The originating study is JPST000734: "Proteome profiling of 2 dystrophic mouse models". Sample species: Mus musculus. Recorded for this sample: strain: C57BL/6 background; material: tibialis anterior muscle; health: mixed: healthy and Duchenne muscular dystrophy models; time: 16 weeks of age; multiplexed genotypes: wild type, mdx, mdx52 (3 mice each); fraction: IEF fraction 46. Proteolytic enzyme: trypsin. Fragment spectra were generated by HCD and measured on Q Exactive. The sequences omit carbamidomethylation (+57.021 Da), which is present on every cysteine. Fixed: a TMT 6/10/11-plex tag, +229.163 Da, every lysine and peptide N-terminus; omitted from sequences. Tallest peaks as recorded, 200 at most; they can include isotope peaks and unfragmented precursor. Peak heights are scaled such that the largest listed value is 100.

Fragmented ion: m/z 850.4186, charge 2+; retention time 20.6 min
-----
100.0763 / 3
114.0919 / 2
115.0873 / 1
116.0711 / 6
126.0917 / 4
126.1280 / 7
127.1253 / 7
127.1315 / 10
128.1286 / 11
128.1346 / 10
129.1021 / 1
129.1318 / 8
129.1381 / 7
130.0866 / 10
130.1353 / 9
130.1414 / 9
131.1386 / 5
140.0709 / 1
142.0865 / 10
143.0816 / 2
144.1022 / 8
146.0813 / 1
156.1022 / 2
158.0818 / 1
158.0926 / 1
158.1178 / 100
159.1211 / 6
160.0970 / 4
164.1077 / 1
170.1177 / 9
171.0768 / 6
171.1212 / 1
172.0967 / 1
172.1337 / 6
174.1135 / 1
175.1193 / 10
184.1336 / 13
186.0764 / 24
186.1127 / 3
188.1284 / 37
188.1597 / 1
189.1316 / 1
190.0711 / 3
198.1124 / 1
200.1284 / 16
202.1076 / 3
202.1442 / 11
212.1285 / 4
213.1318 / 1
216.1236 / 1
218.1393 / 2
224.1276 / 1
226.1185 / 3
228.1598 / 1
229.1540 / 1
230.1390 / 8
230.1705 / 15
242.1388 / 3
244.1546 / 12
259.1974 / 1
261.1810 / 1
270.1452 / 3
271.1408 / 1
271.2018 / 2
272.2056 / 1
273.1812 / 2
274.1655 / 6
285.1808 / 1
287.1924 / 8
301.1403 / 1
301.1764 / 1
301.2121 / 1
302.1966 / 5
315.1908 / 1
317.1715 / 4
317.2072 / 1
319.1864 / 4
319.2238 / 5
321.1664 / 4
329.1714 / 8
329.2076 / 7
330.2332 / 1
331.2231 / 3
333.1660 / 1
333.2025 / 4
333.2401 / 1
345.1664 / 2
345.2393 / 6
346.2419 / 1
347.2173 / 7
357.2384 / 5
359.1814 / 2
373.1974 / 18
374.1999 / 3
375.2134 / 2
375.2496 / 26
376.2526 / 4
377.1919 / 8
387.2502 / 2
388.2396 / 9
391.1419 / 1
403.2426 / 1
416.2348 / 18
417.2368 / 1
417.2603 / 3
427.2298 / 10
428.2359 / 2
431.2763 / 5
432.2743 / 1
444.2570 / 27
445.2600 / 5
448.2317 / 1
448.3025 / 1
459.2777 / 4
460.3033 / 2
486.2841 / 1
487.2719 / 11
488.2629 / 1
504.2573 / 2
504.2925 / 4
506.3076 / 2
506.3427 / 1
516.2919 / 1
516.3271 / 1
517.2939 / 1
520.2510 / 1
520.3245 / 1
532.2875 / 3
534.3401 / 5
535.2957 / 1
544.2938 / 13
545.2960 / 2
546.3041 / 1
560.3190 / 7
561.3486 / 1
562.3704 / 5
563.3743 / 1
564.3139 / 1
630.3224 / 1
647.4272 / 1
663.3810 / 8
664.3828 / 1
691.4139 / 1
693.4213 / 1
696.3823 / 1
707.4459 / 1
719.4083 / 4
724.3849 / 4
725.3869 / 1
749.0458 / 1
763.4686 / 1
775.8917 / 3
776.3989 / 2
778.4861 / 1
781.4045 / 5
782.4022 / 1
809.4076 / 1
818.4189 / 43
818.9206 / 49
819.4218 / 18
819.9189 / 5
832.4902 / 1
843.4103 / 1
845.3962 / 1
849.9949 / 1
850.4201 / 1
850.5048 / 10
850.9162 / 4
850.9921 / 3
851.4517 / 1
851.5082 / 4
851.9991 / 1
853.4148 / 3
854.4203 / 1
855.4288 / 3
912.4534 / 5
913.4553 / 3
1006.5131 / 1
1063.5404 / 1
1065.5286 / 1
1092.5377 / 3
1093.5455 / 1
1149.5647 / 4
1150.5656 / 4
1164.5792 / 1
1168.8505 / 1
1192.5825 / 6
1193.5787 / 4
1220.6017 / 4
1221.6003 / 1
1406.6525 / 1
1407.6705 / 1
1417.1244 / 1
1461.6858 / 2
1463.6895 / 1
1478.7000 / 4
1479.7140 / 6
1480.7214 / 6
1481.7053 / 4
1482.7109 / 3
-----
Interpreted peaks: 126.13 = reporter, 127.13 = reporter, 127.13 = reporter, 128.13 = reporter, 128.13 = reporter, 129.13 = reporter, 129.14 = reporter, 130.14 = reporter, 130.14 = reporter, 131.14 = reporter, 158.09 = y1-NH3, 175.12 = y1, 230.17 = intact tag, 259.20 = a1, 287.19 = b1, 388.24 = a2, 416.23 = b2, 417.24 = b2 isotope, 427.23 = y4-NH3, 428.24 = y4-NH3 isotope, 444.26 = y4, 445.26 = y4 isotope, 459.28 = a3, 487.27 = b3, 544.29 = b4, 545.30 = b4 isotope, 546.30 = b4 2nd isotope, 630.32 = y6, 724.38 = b6-CH4SO, 725.39 = b6-CH4SO isotope, 781.40 = b7-CH4SO, 782.40 = b7-CH4SO isotope, 818.42 = parent-CH4SO²⁺, 818.92 = parent-CH4SO²⁺ isotope, 819.42 = parent-CH4SO²⁺ 2nd isotope, 819.92 = parent-CH4SO²⁺ 3rd isotope, 845.40 = b7, 850.42 = parent²⁺, 855.43 = y8, 912.45 = y9, 913.46 = y9 isotope, 1006.51 = b9-CH4SO, 1063.54 = b10-CH4SO, 1092.54 = y11-CH4SO, 1093.55 = y11-CH4SO isotope, 1149.56 = y12-CH4SO, 1150.57 = y12-CH4SO isotope, 1192.58 = b11-CH4SO, 1193.58 = b11-CH4SO isotope, 1220.60 = y13-CH4SO, 1221.60 = y13-CH4SO isotope
Shortlist:
1) GEAGPM[+15.9949]GPQGEP[+15.9949]GVR [0.70]
2) another sequence or form [0.30]
Observed mass: 1698.823 Da